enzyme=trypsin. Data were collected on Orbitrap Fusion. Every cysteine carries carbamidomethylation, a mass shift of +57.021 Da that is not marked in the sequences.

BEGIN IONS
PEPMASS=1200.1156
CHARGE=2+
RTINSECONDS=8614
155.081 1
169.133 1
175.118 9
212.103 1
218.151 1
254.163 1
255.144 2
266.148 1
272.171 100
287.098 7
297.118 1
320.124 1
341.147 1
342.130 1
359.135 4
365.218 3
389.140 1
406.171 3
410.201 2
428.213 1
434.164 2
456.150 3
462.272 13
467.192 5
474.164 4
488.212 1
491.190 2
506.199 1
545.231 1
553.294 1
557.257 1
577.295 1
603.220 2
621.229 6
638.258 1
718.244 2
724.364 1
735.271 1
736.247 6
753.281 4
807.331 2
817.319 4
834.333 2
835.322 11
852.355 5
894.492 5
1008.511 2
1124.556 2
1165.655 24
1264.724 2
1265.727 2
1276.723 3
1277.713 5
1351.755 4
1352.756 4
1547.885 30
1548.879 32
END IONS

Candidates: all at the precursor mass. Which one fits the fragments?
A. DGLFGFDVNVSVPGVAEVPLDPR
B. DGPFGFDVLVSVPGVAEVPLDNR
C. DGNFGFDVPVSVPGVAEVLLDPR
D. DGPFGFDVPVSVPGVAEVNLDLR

Candidate C, DGNFGFDVPVSVPGVAEVLLDPR.

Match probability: 0.99
Annotation:
| m/z | ion |
|---|---|
| 155.08 | int PG |
| 175.12 | y1 |
| 254.16 | y2-H2O |
| 255.14 | y2-NH3 |
| 272.17 | y2 |
| 287.10 | b3 |
| 320.12 | int GFD |
| 406.17 | a4 |
| 434.16 | b4 |
| 467.19 | int FGFD |
| 474.16 | b5-NH3 |
| 491.19 | b5 |
| 553.29 | int PGVAEV |
| 621.23 | b6-NH3 |
| 638.26 | b6 |
| 735.27 | b7-H2O |
| 736.25 | b7-NH3 |
| 753.28 | b7 |
| 834.33 | b8-H2O |
| 835.32 | b8-NH3 |
| 852.36 | b8 |
| 894.49 | y8-H2O |
| 1165.66 | y11 |
| 1264.72 | y12 |
| 1265.73 | y12 M+1 |
| 1351.76 | y13 |
| 1352.76 | y13 M+1 |
| 1547.89 | y15 |
| 1548.88 | y15 M+1 |